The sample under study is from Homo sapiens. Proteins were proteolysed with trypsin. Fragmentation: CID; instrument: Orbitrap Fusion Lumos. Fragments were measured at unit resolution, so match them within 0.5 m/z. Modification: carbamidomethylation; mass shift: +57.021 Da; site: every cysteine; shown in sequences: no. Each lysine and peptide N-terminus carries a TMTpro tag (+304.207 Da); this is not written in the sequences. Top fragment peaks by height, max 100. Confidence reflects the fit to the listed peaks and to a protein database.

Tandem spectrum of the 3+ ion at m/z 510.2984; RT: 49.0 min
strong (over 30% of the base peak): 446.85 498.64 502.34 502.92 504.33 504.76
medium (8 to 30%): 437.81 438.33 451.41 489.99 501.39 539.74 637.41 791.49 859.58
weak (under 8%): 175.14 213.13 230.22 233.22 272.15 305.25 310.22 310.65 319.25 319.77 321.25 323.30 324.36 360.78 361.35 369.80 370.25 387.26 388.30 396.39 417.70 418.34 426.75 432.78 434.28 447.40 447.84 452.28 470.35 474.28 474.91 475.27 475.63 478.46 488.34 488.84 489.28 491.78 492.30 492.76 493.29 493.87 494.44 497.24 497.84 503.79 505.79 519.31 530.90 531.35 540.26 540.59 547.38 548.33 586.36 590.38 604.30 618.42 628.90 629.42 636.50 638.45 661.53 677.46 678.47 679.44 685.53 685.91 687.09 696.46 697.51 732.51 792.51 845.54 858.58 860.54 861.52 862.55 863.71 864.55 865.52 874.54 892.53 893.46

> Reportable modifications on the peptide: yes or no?
No modification to report.

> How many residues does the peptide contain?
9 amino acid residues.

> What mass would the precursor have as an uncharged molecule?
Multiplying (m/z − 1.00728) by 3 gives a neutral mass of 1527.873 Da.

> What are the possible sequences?
LTASNTEGK
Posterior probability: 98%

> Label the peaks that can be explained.
369.80: y4 2+; 418.34: b1; 437.81: b6-H2O 2+; 446.85: b6 2+; 451.41: y1; 452.28: y1 isotope; 501.39: b2-H2O; 502.34: b7-H2O 2+; 504.33: prec-H2O 3+; 539.74: b8 2+; 590.38: b3; 637.41: y3; 638.45: y3 isotope; 677.46: b4; 678.47: b4 isotope; 791.49: b5; 792.51: b5 isotope; 892.53: b6; 893.46: b6 isotope

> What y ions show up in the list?
y1, y3 and y4.

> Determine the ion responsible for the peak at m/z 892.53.
The signal at m/z 892.53 is annotated b6: the first 6 residues (LTASNT), charge 1+.

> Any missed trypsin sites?
Count: 0.

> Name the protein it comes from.
Fibronectin type III domain-containing protein 3B (FNDC3B, Q53EP0), residues 548 to 556.